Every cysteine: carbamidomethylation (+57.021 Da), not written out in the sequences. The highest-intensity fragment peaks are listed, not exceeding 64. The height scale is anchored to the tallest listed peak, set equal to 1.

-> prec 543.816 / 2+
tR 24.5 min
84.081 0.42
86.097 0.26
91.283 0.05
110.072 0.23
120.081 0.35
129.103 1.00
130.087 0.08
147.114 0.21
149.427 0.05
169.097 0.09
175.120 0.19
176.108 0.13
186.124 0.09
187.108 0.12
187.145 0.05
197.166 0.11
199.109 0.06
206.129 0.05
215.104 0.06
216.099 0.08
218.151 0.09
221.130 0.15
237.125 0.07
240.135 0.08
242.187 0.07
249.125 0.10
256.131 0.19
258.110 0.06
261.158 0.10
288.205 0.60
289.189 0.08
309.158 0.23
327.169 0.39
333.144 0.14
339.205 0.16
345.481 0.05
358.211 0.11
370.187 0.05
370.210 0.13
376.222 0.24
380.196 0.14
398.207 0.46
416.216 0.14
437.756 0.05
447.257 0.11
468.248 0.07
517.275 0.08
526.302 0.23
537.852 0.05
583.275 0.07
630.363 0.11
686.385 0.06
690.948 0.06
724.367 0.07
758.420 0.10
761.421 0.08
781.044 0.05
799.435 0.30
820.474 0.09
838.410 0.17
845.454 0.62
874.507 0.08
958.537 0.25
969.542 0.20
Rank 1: KLSQINDIR [99%]
Modified residues: none; Monoisotopic mass: 1085.6193 Da; Explained intensity: 29%; Bonds covered: 7 of 8; Neutral mass: 1085.617 Da
Fragment assignments: 845.454 is y7+; 288.205 is y2+; 84.081 is imm K-NH3; 799.435 is b7+; 86.097 is imm L/I; 958.537 is y8+; 175.120 is y1+; 630.363 is y5+; 758.420 is y6+; 517.275 is y4+; 242.187 is b2+

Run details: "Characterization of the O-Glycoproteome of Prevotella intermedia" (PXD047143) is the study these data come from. The biological material was derived from Prevotella intermedia ATCC 25611 = DSM 20706. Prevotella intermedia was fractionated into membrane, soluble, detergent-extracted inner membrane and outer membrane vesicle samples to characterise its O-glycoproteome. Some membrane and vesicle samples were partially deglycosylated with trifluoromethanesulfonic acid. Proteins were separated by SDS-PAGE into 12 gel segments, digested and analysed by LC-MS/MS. The sample: strain: ATCC 25611. Enzyme: trypsin. The instrument used was Orbitrap Fusion Lumos.